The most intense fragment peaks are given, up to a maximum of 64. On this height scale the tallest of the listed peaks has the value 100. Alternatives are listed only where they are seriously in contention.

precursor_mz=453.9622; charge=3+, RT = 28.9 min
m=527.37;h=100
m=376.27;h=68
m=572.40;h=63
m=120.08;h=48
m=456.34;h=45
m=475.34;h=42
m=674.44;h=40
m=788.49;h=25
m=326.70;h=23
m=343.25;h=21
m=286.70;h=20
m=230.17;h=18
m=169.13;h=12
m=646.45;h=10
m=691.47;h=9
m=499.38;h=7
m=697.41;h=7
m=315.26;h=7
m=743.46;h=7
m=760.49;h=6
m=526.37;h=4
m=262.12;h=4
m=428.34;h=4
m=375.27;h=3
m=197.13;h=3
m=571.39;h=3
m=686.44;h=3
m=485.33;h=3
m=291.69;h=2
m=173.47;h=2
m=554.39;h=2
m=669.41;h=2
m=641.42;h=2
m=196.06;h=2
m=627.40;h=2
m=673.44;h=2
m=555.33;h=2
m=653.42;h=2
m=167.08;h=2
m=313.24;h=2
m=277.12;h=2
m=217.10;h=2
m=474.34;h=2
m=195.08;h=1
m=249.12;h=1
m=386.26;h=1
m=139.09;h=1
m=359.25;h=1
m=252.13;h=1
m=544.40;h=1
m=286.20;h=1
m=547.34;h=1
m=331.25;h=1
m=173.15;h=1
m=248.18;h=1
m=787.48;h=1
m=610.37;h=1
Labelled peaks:
* 376.27 = y1
* 475.34 = y2
* 572.40 = y3
* 286.70 = y3++
* 686.44 = y4
* 343.25 = b1
* 456.34 = b2
* 527.37 = b3
* 674.44 = b4
* 788.49 = b5
* 359.25 = y1-NH3
* 554.39 = y3-H2O
* 669.41 = y4-NH3
* 315.26 = a1
* 428.34 = a2
* 499.38 = a3
* 646.45 = a4
* 760.49 = a5
* 169.13 = int(PV-CO)
* 197.13 = int(PV)
* 262.12 = int(FN)
* 120.08 = F immonium
* 230.17 = whole tag
Top hit: (tmt)-LLAFNPVK(tmt), 99%
Molecular formula: C60[13C]8H112N12[15N]2O14
Intensity explained: 85%
Bond coverage: 7 of 7
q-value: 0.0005
Protein: Mitogen-activated protein kinase (CTHT_0048470, G0SB08)
Position in protein: 289-296
Species: Chaetomium thermophilum
Order not shown by the fragments: none

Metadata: The sample was prepared from Thermochaetoides thermophila. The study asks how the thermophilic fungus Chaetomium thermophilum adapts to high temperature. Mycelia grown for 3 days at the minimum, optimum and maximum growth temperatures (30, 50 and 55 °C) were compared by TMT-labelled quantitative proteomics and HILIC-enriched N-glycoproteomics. Sample conditions: strain: CGMCC 3.17990; material: mycelium; medium: CCM medium; time: 3 days growth; temperature: 30, 50 and 55 °C mixed in one TMT set; fraction: 18. Protease for the digest: trypsin. Acquisition: HCD on Q Exactive Plus.